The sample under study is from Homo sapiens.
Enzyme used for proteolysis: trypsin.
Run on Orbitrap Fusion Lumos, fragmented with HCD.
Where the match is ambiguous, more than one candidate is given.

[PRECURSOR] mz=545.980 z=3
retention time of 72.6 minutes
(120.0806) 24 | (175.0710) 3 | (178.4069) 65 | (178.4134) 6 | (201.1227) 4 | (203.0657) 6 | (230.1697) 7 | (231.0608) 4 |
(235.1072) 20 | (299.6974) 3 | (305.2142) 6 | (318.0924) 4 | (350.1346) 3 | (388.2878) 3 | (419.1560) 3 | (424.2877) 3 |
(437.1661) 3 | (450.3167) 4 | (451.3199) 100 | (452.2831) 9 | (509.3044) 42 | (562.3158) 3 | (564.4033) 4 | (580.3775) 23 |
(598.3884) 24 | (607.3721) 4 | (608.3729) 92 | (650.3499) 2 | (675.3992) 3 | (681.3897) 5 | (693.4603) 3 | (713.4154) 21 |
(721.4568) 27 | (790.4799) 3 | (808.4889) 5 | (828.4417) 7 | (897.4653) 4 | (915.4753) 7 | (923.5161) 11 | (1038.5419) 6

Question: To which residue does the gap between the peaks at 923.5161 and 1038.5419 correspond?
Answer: gap=115.0258; residue=asparagine (N) with deamidation; residue mass=115.0269

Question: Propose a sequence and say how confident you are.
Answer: [+304.2071]-FGVLSDN[+0.9840]FK[+304.2071]
ID confidence: 0.99
Competing matches: none in contention

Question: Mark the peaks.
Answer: 451.3199 y1, 608.3729 b3, 509.3044 b2, 721.4568 b4, 598.3884 y2, 120.0806 imm F, 580.3775 a3, 713.4154 y3, 923.5161 b6, 452.2831 b1, 828.4417 y4, 915.4753 y5, 203.0657 internal SD, 305.2142 whole tag, 1038.5419 b7, 808.4889 b5, 897.4653 y5-H2O, 201.1227 internal LS, 231.0608 internal DN[+0.9840], 318.0924 internal SDN[+0.9840], 424.2877 a1, 299.6974 y2^2, 175.0710 internal SD-CO, 693.4603 a4, 790.4799 b5-H2O